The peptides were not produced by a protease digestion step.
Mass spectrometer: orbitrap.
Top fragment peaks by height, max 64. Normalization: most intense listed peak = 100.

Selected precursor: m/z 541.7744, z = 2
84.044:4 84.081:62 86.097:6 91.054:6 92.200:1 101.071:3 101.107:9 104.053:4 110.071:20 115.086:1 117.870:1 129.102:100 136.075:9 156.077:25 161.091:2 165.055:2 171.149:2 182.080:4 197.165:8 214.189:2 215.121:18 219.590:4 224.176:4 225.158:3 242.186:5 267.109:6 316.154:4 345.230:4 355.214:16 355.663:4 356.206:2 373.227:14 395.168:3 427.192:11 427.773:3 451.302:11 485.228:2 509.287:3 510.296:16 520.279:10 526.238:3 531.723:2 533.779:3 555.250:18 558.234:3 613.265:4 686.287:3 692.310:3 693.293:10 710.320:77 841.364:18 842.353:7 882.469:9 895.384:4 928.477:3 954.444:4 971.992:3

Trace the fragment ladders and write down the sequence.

The precursor ion at m/z 541.7744 carries charge 2+, so its neutral mass is 1081.534 Da.

y ladder, starting at 19.018 for water plus a proton, read from the C-terminus:
y1 156.077: +137.059 = H
y 526.238: +370.161 = residues left unassigned
y 613.265: +87.027 = S
y 710.320: +97.055 = P
y 841.364: +131.044 = M
y 954.444: +113.080 = L/I
From the final y ion to the whole peptide (MH+): 128.10 = K

The b series is read from the N-terminus and starts from a proton (1.007):
b2 242.186: +241.179 = tentatively K + L/I, order unknown
b3 373.227: +131.041 = M

Together the steps give KLMPS<370.161>H, with each open stretch written as its mass. L is written for L/I.

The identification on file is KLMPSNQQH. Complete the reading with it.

- NQQ: calculated 370.160, observed 370.161
The peptide's calculated mass is 1081.534 Da.

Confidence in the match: very strong
Peak labels: 84.044 -> imm(Q-NH3) | 84.081 -> imm(K-NH3) | 86.097 -> imm(L/I) | 101.071 -> imm(Q) | 101.107 -> a1 | 104.053 -> imm(M) | 110.071 -> imm(H) | 156.077 -> y1 | 214.189 -> a2 | 224.176 -> b2-H2O | 225.158 -> b2-NH3 | 242.186 -> b2 | 267.109 -> y2-NH3 | 345.230 -> a3 | 355.214 -> b3-H2O | 355.663 -> y6 2+ | 356.206 -> b3-NH3 | 373.227 -> b3 | 395.168 -> y3-NH3 | 427.192 -> internal-PSNQ | 526.238 -> y4 | 555.250 -> internal-PSNQQ | 613.265 -> y5 | 692.310 -> y6-H2O | 693.293 -> y6-NH3 | 710.320 -> y6 | 841.364 -> y7 | 954.444 -> y8